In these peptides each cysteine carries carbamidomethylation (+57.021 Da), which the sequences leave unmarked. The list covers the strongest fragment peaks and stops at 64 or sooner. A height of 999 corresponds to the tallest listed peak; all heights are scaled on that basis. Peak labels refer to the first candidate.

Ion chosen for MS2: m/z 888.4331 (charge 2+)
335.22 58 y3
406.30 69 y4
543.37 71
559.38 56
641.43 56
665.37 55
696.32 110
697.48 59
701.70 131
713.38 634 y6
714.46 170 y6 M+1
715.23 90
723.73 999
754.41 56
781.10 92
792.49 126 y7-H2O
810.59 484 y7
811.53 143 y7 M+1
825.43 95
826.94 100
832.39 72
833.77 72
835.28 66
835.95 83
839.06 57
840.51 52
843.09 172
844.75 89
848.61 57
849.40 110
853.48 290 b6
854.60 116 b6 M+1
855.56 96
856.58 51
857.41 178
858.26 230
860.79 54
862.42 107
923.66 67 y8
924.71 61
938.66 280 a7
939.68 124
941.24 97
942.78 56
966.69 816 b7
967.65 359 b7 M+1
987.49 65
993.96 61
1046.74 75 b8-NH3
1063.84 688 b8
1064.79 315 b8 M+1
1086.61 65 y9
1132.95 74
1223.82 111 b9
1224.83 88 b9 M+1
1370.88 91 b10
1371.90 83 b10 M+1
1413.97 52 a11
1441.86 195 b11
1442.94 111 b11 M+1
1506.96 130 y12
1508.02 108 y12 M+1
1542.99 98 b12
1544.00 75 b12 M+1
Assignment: IRPCYYLPCFATSK, 99%
Modifications: only the fixed ones; Elemental formula: C81H122N20O21S2; Monoisotopic mass: 1774.8535 Da; Intensity explained: 59%; Backbone bonds with an ion: 9 of 13; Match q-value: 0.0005; Source protein: Metalloproteinase inhibitor 3 (TIMP3, P26652); Residues: 148-161; Protein's organism: Gallus gallus; Order taken from the database: I1-R2, P3-Y5, S13-K14

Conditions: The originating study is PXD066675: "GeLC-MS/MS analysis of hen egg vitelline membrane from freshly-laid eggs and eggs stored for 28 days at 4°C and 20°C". Sample origin: Gallus gallus. Recorded for this sample: strain: Lohmann Tradition laying hens; material: egg vitelline membrane; time: 28 days storage; treatment: storage at 4 °C. Cleavage enzyme: trypsin. The experiment used LTQ Orbitrap Velos as its mass spectrometer. MS2 resolution: low (0.5 m/z tolerance).